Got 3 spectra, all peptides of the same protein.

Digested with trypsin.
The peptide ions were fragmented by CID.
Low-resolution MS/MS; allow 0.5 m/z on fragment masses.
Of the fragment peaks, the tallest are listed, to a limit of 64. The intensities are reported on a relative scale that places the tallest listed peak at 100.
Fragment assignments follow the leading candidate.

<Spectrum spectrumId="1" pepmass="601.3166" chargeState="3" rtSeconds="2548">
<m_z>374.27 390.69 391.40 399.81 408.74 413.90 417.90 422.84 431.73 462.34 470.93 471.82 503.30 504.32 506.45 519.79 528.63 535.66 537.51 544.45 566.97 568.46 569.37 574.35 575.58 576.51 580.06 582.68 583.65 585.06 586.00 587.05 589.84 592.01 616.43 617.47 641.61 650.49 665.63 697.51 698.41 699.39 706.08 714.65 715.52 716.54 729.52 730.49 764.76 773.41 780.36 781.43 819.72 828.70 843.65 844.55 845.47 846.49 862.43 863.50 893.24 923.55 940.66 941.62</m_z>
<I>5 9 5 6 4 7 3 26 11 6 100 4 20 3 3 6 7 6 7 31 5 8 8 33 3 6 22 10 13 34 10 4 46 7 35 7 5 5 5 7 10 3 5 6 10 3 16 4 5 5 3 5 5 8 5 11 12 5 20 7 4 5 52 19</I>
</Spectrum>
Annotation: y3 +VQK (374.27), y4 +E (503.30), y5 +I (616.43), y6 +L (729.52), y8 +PN (940.66), y8^2 (470.93), y9^2 +M[+15.9949] (544.45), y13^2 (773.41), b7 (862.43), b7^2 (431.73), b5-NH3 (569.37), b6-NH3 (698.41), b7-NH3 (845.47), b10-H2O^2 (585.06), b14^2 or y14-H2O^2 (828.70), y4 iso1 (504.32), y5 iso1 (617.47), b6-NH3 iso1 (699.39), y6 iso1 (730.49), b7-NH3 iso1 (846.49), b7 iso1 (863.50), y8 iso1 (941.62)
Candidate: QKDTLEM[+15.9949]PNLIEVQK
Probability: 99%
Not ruled out: -

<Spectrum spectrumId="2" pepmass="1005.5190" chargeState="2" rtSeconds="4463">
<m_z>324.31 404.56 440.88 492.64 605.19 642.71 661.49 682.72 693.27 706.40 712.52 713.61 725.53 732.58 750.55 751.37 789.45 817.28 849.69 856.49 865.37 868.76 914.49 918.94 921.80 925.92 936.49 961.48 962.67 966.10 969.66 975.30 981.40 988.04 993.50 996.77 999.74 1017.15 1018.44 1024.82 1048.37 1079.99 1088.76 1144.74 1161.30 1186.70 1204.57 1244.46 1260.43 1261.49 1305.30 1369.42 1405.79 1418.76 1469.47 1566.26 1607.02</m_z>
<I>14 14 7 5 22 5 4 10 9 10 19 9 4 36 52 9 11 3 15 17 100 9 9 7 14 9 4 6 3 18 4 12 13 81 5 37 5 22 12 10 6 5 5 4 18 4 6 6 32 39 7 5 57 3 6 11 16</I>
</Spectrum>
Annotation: y6 (693.27), y7 +G (750.55), y8 +V (849.69), y11 +APA (1088.76), y14 +TTD (1405.79), y17^2 +PLL (865.37), y18^2 +V (914.49), b6 (605.19), b7 +T (706.40), b10 +TDA (993.50), b15 (1418.76), b17 +GM (1607.02), y10-H2O (999.74), y12-NH3 (1186.70), b8-H2O (789.45), b12-NH3 (1144.74), precursor-H2O^2 (996.77), y7 iso1 (751.37)
Candidate: [-17.0265]-QAVPLLTTDAPAVGTGMEQK
Probability: 99%
Not ruled out: -

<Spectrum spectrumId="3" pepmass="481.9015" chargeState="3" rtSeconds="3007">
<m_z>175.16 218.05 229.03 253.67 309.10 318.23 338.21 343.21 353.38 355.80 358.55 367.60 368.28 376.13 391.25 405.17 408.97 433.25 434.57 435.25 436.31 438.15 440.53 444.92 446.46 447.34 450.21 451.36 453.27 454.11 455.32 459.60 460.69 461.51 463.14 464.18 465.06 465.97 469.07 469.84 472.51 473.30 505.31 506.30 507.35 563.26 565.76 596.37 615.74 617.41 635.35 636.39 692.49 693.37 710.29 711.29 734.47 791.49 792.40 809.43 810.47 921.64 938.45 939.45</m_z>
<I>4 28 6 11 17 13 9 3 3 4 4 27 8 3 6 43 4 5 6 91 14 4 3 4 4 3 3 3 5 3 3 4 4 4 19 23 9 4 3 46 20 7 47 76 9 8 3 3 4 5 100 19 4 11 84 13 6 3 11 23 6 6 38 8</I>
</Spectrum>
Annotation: y1 +R (175.16), y2 +Y (338.21), y3 +P (435.25), y3^2 (218.05), y5 +EA (635.35), y5^2 (318.23), y6 +V (734.47), y6^2 (367.60), y10^2 (615.74), b3 +VNE (343.21), b5 +YG (563.26), b6 +F (710.29), b6^2 (355.80), b7 +V (809.43), b7^2 (405.17), b9^2 +EA (505.31), y5-H2O (617.41), b7-NH3 (792.40), y4^2 or b4^2 (253.67), y8^2 or b8^2 (469.84), y4 or b4 (506.30), y8 or b8 (938.45), y3 iso1 (436.31), y5 iso1 (636.39), b6 iso1 (711.29), b7 iso1 (810.47)
Candidate: VNEYGFVEAPYR
Probability: 99%
Not ruled out: -

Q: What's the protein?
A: DNA-directed RNA polymerase subunit beta (rpoB, A0A1M5ZRY5, Butyrivibrio fibrisolvens).

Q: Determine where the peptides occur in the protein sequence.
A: QKDTLEMPNLIEVQK (22-36), VNEYGFVEAPYR (564-575), QAVPLLTTDAPAVGTGMEQK (676-695).

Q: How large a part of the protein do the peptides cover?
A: Coverage = 47/1289 residues = 4%.